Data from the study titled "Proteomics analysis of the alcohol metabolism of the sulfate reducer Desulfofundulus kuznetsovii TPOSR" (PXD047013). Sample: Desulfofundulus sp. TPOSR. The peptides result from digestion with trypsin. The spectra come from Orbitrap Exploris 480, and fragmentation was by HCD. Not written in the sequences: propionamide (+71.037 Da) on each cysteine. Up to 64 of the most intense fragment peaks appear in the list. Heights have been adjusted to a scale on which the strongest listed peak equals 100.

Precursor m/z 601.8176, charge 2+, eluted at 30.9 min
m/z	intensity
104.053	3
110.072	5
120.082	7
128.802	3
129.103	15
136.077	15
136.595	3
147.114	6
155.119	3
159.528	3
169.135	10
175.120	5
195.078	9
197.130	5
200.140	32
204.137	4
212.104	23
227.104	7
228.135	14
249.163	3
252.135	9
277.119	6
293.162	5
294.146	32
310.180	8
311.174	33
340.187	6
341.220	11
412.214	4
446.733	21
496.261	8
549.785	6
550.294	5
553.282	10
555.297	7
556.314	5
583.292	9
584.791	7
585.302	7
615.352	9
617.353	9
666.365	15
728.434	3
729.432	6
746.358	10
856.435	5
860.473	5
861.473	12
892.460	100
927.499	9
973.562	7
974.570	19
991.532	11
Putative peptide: NPVPEIGWYK, probability 99%
Mods: none | Calculated monoisotopic mass: 1201.6132 Da | Matched intensity: 60% | Bond coverage: 7 of 9 | Observed mass: 1201.621 Da | Residues the ladder does not order: N1-P2, P4-E5
Fragment matches:
104.053	3	unknown
110.072	5	unknown
120.082	7	unknown
128.802	3	unknown
129.103	15	y1-18
136.077	15	imm(Y)
136.595	3	unknown
147.114	6	y1
155.119	3	unknown
159.528	3	unknown
169.135	10	int PV-28
175.120	5	unknown
195.078	9	b2-17
197.130	5	int PV
200.140	32	unknown
204.137	4	unknown
212.104	23	b2
227.104	7	int PE
228.135	14	unknown
249.163	3	unknown
252.135	9	unknown
277.119	6	unknown
293.162	5	b3-18
294.146	32	b3-17
310.180	8	y2
311.174	33	b3
340.187	6	int PEI
341.220	11	unknown
412.214	4	unknown
446.733	21	y7^2+
496.261	8	y3
549.785	6	unknown
550.294	5	unknown
553.282	10	y4
555.297	7	unknown
556.314	5	unknown
583.292	9	int PEIGW
584.791	7	unknown
585.302	7	unknown
615.352	9	unknown
617.353	9	unknown
666.365	15	y5
728.434	3	unknown
729.432	6	unknown
746.358	10	int PEIGWY
856.435	5	unknown
860.473	5	unknown
861.473	12	unknown
892.460	100	y7
927.499	9	unknown
973.562	7	unknown
974.570	19	unknown
991.532	11	y8